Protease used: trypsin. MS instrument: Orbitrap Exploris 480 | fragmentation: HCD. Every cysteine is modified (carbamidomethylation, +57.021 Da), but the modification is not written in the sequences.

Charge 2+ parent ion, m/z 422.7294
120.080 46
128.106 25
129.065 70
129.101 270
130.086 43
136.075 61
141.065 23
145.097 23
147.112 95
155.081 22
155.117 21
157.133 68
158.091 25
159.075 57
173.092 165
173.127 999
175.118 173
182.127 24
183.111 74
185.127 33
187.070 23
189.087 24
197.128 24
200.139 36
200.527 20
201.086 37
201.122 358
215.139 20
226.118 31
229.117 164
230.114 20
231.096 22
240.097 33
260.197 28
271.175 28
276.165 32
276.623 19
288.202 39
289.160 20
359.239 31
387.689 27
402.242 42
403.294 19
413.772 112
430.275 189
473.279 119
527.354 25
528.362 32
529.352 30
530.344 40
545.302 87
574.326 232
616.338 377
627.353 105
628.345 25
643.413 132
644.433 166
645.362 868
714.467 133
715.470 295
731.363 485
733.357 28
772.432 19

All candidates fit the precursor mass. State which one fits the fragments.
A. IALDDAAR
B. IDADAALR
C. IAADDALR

Answer: B
Looking at matched b and y ions, we get 3 for A, 8 for B and 5 for C.

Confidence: 99%
Matched peaks:
y1+: 175.118
y2+: 288.202
y3+: 359.239
y4+: 430.275
y5+: 545.302
y6+: 616.338
y7+: 731.363
b2+: 229.117
y1-NH3+: 158.091
y2-NH3+: 271.175
a2+: 201.122